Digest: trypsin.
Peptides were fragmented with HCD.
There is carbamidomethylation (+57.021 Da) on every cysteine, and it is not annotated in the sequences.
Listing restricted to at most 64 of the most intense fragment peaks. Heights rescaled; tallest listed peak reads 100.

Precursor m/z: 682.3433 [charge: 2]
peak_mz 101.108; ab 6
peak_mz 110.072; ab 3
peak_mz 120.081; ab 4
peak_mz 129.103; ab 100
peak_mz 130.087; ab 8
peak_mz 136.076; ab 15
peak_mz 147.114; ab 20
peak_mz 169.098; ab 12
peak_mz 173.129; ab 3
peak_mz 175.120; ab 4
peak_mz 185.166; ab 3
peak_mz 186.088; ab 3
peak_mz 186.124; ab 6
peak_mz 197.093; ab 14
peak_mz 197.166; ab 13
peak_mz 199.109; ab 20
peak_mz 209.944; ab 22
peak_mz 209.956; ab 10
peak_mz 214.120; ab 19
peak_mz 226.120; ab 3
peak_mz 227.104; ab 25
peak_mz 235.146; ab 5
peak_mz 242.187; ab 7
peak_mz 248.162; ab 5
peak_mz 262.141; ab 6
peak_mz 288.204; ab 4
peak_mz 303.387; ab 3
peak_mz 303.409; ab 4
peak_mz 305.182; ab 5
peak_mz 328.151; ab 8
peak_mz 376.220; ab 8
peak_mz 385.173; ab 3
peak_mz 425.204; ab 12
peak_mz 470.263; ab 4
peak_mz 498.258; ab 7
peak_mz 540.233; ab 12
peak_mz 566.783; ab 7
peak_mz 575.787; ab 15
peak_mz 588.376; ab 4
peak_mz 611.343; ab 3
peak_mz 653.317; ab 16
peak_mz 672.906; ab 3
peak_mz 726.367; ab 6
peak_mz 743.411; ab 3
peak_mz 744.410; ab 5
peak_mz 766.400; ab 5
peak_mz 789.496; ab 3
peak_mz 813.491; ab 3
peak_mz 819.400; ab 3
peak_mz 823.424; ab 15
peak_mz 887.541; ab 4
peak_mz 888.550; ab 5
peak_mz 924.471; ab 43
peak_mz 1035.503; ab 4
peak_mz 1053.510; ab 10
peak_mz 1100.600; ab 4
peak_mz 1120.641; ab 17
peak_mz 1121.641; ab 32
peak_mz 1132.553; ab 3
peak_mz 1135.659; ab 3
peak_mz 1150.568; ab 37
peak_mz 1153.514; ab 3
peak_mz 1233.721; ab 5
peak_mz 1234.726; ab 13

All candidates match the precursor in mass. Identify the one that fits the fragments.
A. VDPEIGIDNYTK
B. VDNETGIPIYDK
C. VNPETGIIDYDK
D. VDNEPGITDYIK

C, VNPETGIIDYDK. Matched fragment ions of the b and y series: 2 for A, 3 for B, 12 for C and 1 for D.

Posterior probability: 0.99
Peak identities:
y1-H2O	129.103
y8	924.471
y10	1150.568
y1	147.114
b2	214.120
y5	653.317
imm(Y)	136.076
y7	823.424
y10(2+)	575.787
b2-NH3	197.093
y4	540.233
y3	425.204
y9	1053.510
y1-NH3	130.087
PET internal	328.151
y10-H2O(2+)	566.783
PETGI internal	498.258
y2	262.141
a2	186.124
imm(K)	101.108
y6	766.400
y9-H2O	1035.503
y10-H2O	1132.553
PETG internal	385.173
PETGII internal	611.343